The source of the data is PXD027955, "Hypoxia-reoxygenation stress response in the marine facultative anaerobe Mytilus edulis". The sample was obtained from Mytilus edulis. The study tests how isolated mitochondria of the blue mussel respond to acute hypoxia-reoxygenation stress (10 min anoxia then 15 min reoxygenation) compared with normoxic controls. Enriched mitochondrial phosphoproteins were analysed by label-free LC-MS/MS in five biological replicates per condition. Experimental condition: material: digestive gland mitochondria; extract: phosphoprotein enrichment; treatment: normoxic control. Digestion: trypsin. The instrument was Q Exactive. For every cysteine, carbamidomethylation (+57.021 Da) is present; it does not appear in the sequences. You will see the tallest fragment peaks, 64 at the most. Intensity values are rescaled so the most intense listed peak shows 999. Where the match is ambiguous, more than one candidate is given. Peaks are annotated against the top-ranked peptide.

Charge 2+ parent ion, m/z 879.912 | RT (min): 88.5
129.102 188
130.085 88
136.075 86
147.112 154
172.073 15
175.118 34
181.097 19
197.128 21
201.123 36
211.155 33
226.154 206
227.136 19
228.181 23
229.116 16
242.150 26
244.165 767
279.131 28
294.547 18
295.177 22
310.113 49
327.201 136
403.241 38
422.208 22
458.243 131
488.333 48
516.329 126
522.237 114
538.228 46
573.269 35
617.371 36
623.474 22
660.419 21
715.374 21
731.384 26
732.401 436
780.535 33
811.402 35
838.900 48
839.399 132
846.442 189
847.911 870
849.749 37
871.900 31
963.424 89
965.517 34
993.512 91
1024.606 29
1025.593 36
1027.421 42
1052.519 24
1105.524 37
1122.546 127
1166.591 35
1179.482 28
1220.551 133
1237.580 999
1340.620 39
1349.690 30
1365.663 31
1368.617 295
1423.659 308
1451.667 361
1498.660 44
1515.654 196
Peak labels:
* 147.112 = y1 +K
* 244.165 = y2 +P
* 522.237 = y4 +MM[Oxidation]
* 1027.421 = y8
* 403.241 = b3 +RVF
* 516.329 = b4 +I
* 617.371 = b5 +T
* 732.401 = b6 +D
* 846.442 = b7 +N
* 993.512 = b8 +F
* 1122.546 = b9 +E
* 1237.580 = b10 +D
* 1368.617 = b11 +M
* 1515.654 = b12 +M[Oxidation]
* 129.102 = y1-H2O
* 130.085 = y1-NH3
* 226.154 = y2-H2O
* 227.136 = y2-NH3
* 327.201 = y3-CH4SO
* 458.243 = y4-CH4SO
* 573.269 = y5-CH4SO
* 963.424 = y8-CH4SO
* 715.374 = b6-NH3
* 1105.524 = b9-NH3
* 1220.551 = b10-NH3
* 228.181 = a2
* 488.333 = a4
* 965.517 = a8
* 1340.620 = a11
* 847.911 = p-CH4SO++
Best candidate: RVFITDNFEDMM[Oxidation]PK
How sure: high
Molecular formula: C77H119N19O24S2
Calculated monoisotopic mass: 1757.8117 Da
Intensity explained: 76%
Bonds covered: 11 of 13
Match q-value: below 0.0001
Source protein: HSP90B (MEDL_30224, A0A8S3SEB5)
Position in protein: 79-92
Species: Mytilus edulis